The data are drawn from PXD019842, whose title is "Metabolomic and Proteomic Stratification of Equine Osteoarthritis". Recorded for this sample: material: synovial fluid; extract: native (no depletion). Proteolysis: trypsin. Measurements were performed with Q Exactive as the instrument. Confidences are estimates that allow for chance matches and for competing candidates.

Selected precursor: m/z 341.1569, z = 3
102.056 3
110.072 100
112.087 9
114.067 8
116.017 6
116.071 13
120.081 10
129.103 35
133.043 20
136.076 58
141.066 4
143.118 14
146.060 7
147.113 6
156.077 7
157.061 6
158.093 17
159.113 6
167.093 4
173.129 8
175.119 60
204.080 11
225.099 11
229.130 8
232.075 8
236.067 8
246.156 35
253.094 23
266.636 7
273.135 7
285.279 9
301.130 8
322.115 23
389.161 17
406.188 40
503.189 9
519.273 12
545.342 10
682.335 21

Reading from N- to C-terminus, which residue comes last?
Arginine, symbol R.

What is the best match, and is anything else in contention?
1. SDHYIC(cam)AR, probability 99%

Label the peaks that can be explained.
imm(H) = 110.072; y1 = 175.119; imm(Y) = 136.076; y3 = 406.188; y2 = 246.156; b3-H2O = 322.115; int. DH = 253.094; y5 = 682.335; imm(C(cam)) = 133.043; y1-NH3 = 158.093; y3-NH3 = 389.161; y4 = 519.273; int. C(cam)A-CO = 204.080; int. DH-CO = 225.099; b4 = 503.189; imm(R-NH3) = 112.087; int. HY = 301.130; int. C(cam)A = 232.075; y2-NH3 = 229.130; int. HY-CO = 273.135

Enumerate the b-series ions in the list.
b4.

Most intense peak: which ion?
The ion observed at m/z 110.072 is imm(H). It represents the immonium ion of histidine.

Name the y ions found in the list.
y1, y2, y3, y4 and y5.